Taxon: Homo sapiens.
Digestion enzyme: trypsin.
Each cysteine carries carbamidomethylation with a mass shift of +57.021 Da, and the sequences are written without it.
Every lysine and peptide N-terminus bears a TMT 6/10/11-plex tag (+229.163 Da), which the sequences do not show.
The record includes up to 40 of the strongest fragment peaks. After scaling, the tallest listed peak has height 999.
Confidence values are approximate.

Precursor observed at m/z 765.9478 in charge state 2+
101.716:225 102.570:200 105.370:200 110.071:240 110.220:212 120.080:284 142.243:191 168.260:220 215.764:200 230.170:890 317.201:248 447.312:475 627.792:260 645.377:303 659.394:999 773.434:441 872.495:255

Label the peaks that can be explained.
659.394  y4+
230.170  tag ion
447.312  y2+
773.434  b6+
645.377  b5+
872.495  b7+
317.201  b1+

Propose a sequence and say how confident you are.
SSLGAQVPDAK (99%)